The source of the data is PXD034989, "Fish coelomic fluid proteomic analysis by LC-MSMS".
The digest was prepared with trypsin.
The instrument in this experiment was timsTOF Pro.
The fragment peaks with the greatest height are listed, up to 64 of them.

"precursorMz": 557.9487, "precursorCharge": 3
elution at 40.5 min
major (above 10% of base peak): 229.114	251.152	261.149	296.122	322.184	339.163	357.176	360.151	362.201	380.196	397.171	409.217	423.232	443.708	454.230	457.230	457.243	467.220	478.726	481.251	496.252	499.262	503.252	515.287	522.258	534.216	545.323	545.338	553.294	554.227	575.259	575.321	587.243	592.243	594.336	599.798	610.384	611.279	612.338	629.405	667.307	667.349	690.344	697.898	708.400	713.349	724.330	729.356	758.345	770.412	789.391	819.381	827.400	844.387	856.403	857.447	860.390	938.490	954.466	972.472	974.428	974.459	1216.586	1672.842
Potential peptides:
* VEQVPFDSSALHTNK (confidence 0.99)
Mods: none; Theoretical neutral mass: 1670.8264 Da; Explained intensity: 44%; Backbone bonds with an ion: 11 of 14; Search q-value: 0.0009; Order not fixed by the main ion series: V1-E2, S9-A10, N14-K15
Peak annotations: y8 at 857.45, y4 at 499.26, y11 at 1216.59, y9 at 972.47, PFD internal at 360.15, y7 at 770.41, y13-18(2+) at 713.35, b2 at 229.11, b3 at 357.18, y4-18 at 481.25, y11-18(2+) at 599.80, y9-18 at 954.47, y3 at 362.20, EQVP internal at 454.23, b5 at 553.29, b3-18 at 339.16, SALH internal at 409.22, y5-18 at 594.34, y2 at 261.15, ALH internal at 322.18, y5 at 612.34, ALHT internal at 423.23, PFDSS internal at 534.22